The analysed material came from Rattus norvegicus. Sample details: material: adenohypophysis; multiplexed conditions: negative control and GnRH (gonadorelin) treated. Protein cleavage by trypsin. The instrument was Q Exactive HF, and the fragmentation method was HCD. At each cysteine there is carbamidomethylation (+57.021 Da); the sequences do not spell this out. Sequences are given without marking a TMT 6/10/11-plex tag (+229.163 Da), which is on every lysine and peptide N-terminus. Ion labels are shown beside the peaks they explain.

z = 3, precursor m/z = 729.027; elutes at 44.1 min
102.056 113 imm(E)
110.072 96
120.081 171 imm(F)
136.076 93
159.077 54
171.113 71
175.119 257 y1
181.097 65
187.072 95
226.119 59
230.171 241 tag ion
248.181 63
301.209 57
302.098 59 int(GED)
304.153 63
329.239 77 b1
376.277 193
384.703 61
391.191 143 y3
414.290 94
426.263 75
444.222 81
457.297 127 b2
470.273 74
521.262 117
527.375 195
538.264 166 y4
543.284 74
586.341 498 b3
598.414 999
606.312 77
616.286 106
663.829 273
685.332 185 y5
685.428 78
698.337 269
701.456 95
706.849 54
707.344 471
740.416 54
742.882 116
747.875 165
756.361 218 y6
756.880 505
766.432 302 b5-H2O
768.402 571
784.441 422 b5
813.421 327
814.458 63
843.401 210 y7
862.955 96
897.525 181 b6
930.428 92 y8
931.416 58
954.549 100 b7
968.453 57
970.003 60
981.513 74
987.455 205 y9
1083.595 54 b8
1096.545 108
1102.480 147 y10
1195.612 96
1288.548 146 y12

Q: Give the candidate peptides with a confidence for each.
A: VQEPTLGEDGSSAFFSER
P(correct): 99%

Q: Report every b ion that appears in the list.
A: b1, b2, b3, b5, b6, b7 and b8.

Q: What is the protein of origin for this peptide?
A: Supervillin (Svil, A0A8I6GFU3), residues 286 to 303.

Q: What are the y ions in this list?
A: y1, y3, y4, y5, y6, y7, y8, y9, y10 and y12.

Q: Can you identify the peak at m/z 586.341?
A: It is b3 at m/z 586.341: the first 3 residues (VQE), charge 1+.